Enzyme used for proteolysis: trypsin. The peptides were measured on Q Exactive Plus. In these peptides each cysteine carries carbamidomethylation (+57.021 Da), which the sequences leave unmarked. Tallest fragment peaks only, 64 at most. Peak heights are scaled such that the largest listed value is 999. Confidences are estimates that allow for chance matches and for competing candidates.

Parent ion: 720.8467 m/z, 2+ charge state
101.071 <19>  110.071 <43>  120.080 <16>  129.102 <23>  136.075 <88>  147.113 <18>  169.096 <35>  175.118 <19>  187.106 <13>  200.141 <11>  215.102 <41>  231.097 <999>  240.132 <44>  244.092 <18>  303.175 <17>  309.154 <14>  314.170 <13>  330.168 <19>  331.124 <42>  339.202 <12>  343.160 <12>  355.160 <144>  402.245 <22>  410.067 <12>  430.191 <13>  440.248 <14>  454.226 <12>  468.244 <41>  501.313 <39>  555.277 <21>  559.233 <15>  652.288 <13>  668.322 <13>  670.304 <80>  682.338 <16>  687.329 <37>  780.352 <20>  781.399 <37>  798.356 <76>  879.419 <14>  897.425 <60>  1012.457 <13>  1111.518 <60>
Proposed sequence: VDVPAADLSDQVPD
Estimated confidence: leaning
Precursor neutral mass: 1439.679 Da
Peak identities:
101.071,imm Q
169.096,PA internal
187.106,a2
215.102,b2
231.097,y2
240.132,PAA internal
244.092,DQ internal
314.170,b3
330.168,y3
331.124,SDQ internal
339.202,VPAA internal
343.160,DQV internal
355.160,PAAD internal
430.191,SDQV internal
468.244,PAADL internal
555.277,PAADLS internal
668.322,b7
781.399,b8
1012.457,y10-H2O
1111.518,b11